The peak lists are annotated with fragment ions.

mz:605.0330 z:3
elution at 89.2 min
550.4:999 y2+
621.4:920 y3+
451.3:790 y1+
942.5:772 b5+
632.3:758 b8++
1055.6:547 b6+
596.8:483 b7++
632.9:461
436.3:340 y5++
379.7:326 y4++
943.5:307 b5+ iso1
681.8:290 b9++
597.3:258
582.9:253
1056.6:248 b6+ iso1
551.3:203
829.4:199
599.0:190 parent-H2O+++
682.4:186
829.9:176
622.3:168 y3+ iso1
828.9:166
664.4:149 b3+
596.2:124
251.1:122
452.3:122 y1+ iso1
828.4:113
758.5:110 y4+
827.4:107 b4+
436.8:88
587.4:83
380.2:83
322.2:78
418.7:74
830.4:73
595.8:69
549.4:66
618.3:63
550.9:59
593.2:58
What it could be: {"[+304.2071]-LFVYDLHAVK[+304.2071]": "near certain, 99%"}
Monoisotopic mass: 1812.0795 Da | Intensity explained: 71% | Bonds covered: 7 of 9 | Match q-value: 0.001 | Protein: Ubiquitin-associated domain-containing protein 2 (UBAC2, Q8NBM4) | Location: 40-49 | Taxon: Homo sapiens | Residues whose order the peaks leave open: L1-V3

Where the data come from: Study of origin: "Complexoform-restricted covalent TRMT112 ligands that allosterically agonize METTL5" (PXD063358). The sample comes from Homo sapiens. Sample conditions: strain: Ramos; material: cells; extract: streptavidin enrichment of probe-labelled proteins (protein-directed ABPP); method: TMT multiplex, MS3, Orbitrap; multiplexed conditions: DMSO or competitors FWG-1A, FWG-1B, FWG-2A, FWG-2B (50 µM, 3 h) followed by alkyne probes FWG-3A, FWG-3B, FWG-4A, FWG-4B (10 µM, 1 h); fraction: 10. For digestion, trypsin was used. Precursors were fragmented using CID. Fragments were measured at unit resolution, so match them within 0.5 m/z.